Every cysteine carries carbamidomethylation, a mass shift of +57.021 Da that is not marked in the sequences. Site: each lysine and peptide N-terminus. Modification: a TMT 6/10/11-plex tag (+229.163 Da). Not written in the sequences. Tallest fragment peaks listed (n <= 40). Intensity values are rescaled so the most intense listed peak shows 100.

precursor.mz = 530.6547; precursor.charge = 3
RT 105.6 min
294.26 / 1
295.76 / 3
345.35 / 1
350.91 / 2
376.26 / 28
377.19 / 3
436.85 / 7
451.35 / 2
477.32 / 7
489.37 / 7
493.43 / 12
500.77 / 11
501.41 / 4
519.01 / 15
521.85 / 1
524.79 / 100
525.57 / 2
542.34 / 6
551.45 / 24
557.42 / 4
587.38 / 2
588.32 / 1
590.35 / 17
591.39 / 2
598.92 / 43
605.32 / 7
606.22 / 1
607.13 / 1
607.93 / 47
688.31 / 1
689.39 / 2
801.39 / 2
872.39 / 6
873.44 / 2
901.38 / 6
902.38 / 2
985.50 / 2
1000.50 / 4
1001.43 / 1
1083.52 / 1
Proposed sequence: DTELLALQTK [90%] or ESELLALQTK [5%]
Molecular formula: C65[13C]8H126N14[15N]2O22; Error: -1.2 ppm; Matched intensity: 68%; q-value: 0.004; Protein: ELKS/Rab6-interacting/CAST family member 1 (ERC1, Q8IUD2); Residues: 479-488; Taxon: Homo sapiens; Order not fixed by the main ion series: D1-L5
Fragment matches for the leading candidate:
294.26 / 1 "unassigned"
295.76 / 3 "unassigned"
345.35 / 1 "unassigned"
350.91 / 2 "unassigned"
376.26 / 28 "y1+"
377.19 / 3 "y1+ M+1"
436.85 / 7 "b6++"
451.35 / 2 "unassigned"
477.32 / 7 "y2+"
489.37 / 7 "unassigned"
493.43 / 12 "b7++"
500.77 / 11 "unassigned"
501.41 / 4 "unassigned"
519.01 / 15 "unassigned"
521.85 / 1 "unassigned"
524.79 / 100 "prec-H2O+++"
525.57 / 2 "unassigned"
542.34 / 6 "unassigned"
551.45 / 24 "unassigned"
557.42 / 4 "unassigned"
587.38 / 2 "unassigned"
588.32 / 1 "unassigned"
590.35 / 17 "unassigned"
591.39 / 2 "unassigned"
598.92 / 43 "b9-H2O++"
605.32 / 7 "y3+"
606.22 / 1 "y3+ M+1"
607.13 / 1 "unassigned"
607.93 / 47 "b9++"
688.31 / 1 "unassigned"
689.39 / 2 "unassigned"
801.39 / 2 "b5+"
872.39 / 6 "b6+"
873.44 / 2 "b6+ M+1"
901.38 / 6 "unassigned"
902.38 / 2 "unassigned"
985.50 / 2 "b7+"
1000.50 / 4 "unassigned"
1001.43 / 1 "unassigned"
1083.52 / 1 "unassigned"

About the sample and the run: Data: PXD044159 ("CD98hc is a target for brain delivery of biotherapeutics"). This one is from Homo sapiens. Cleavage enzyme: trypsin. The mass spectrometer used was Orbitrap Fusion, with CID as the fragmentation method. Fragment m/z values are accurate only to about 0.5.